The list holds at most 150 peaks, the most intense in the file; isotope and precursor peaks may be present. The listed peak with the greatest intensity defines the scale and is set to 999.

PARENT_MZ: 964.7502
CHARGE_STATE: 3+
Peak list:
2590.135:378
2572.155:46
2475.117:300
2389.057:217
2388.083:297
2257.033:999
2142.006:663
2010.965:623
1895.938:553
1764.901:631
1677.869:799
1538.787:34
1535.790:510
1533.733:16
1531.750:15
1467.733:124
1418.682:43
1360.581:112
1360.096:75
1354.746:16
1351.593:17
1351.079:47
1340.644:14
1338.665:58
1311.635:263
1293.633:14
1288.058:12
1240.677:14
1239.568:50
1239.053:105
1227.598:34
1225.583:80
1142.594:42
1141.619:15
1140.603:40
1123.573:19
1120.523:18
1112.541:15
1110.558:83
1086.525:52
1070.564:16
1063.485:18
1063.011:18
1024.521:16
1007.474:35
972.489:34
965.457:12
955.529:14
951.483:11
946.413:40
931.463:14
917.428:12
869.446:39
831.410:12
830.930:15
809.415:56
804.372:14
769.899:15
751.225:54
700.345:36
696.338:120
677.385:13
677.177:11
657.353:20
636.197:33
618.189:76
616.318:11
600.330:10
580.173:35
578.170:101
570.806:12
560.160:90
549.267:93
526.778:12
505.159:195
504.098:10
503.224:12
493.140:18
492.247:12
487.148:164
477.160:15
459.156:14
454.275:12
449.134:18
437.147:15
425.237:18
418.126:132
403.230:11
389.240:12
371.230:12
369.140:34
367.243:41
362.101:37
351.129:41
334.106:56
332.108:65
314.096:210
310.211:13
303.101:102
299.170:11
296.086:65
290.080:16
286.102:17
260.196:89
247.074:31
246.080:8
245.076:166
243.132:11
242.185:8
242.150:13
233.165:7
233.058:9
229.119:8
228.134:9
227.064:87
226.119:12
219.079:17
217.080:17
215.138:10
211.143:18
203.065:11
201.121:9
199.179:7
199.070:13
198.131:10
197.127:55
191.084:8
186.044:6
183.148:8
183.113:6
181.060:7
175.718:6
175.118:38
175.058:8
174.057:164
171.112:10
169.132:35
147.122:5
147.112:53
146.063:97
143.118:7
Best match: (+42.01)-MEDSMDMDMSPLRPQNYLFGCELK (0.99)
Elemental formula: C122H190N30O41S5
Calculated monoisotopic mass: 2891.2308 Da
Intensity explained: 75%
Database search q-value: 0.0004
Protein: Nucleophosmin (NPM1, P06748)
Protein's organism: Homo sapiens
Residues the ladder does not order: P11-L12, P14-Q15
Fragment assignments: a1 at 146.063; y1 at 147.112; b1 at 174.057; int(PL-CO) at 183.148; int(SM-CO) at 191.084; int(DS) at 203.065; int(PL) at 211.143; int(EL-CO) at 215.138; int(ED-CO) at 217.080; int(SM) at 219.079; int(PQ) at 226.119; int(ED-H2O) at 227.064; int(CE) at 233.058; y2-H2O at 242.185; int(EL) at 243.132; int(ED) at 245.076; int(ED) isotope at 246.080; int(MD) at 247.074; y2 at 260.196; int(GCE) at 290.080; b2 at 303.101; int(EDS-H2O) at 314.096; int(EDS) at 332.108; int(DSM) at 334.106; int(DMD) at 362.101; int(PLR) at 367.243; y3-H2O at 371.230; y3 at 389.240; b3 at 418.126; int(FGCE) at 437.147; int(DSMD) at 449.134; int(SPLR) at 454.275; a4 at 477.160; b4-H2O at 487.148; y4 at 492.247; int(MDMD) at 493.140; int(PQNY) at 503.224; b4 at 505.159; y5 at 549.267; b5-H2O at 618.189; b5 at 636.197; y6 at 696.338; b6 at 751.225; y7 at 809.415; y14-NH3^2+ at 830.930; y8 at 972.489; y9 at 1086.525; y11-H2O at 1293.633; y11 at 1311.635; y23-H2O^2+ at 1351.079; y23-H2O^2+ isotope at 1351.593; y23^2+ at 1360.096; y12 at 1467.733; y14 at 1677.869; y15 at 1764.901; y16 at 1895.938; y17 at 2010.965; y18 at 2142.006; y19 at 2257.033; y20 at 2388.083; y21 at 2475.117; y22 at 2590.135

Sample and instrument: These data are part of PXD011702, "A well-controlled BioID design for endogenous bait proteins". Source species: Homo sapiens. Conditions of this sample: strain: HCT116; material: cells; treatment: doxorubicin and biotin; dose: doxorubicin 1 µM; biotin 50 µM; time: 24 h; medium: McCoy's 5A with dialyzed FBS; extract: streptavidin enrichment of biotinylated proteins. Enzymatic digestion was performed using trypsin. The peptides were measured on Q Exactive. Note that fragments of known charge are reported as if singly charged.